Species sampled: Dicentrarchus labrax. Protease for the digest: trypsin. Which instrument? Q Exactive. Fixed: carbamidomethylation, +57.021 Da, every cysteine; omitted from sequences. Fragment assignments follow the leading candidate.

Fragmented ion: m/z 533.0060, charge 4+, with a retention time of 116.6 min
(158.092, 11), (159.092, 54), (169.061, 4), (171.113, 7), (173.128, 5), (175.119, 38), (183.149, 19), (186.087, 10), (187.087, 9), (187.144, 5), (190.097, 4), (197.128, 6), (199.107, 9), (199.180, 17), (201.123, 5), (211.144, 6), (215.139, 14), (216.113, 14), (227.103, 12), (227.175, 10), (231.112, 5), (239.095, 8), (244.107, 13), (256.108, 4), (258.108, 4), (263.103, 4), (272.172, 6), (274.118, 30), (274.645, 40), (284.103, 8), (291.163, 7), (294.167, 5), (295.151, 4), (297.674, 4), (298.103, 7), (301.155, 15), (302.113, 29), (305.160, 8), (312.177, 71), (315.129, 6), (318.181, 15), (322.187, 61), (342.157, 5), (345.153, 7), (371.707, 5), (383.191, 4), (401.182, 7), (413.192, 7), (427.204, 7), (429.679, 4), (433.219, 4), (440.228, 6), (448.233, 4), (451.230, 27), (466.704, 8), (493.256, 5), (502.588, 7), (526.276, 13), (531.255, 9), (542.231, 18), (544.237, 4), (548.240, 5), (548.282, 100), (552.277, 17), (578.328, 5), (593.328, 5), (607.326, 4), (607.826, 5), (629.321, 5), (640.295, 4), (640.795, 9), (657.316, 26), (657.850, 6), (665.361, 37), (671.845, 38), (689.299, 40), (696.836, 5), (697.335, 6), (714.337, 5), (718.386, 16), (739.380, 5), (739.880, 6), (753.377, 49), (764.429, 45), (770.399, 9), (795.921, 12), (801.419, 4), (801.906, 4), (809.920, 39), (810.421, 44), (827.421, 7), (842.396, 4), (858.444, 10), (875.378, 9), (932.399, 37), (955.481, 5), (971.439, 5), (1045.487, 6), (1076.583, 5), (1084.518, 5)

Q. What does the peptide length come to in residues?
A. 18 residues.

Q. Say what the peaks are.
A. 175.119 y1 +R, 312.177 y2 +H, 427.204 y3 +D, 542.231 y4 +D, 689.299 y5 +F, 345.153 y5(2+), 875.378 y6 +W, 932.399 y7 +G, 466.704 y7(2+), 1045.487 y8 +I, 171.113 b2 +LG, 318.181 b3 +F, 526.276 b5 +HA, 657.316 b6 +M, 770.399 b7 +L, 827.421 b8 +G, 955.481 b9 +Q, 1084.518 b10 +E, 158.092 y1-NH3, 294.167 y2-H2O, 295.151 y2-NH3, 263.103 y4-NH3(2+), 429.679 y6-NH3(2+), 971.439 y16-NH3(2+), 629.321 a6, 315.129 int GQE, 342.157 int GFH, 413.192 int GFHA, 159.092 imm. W

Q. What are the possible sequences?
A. LGFHAMLGQEIGWFDDHR [99%]
Apparently also in the isolation window: IIVHDDRLNHEYLPILGLPEFR, 5+, precursor 532.69. Ions: 227.175 b2, 322.187 y2, 451.230 y3, 548.282 y4, 578.328 b5, 718.386 y6, 1076.583 b9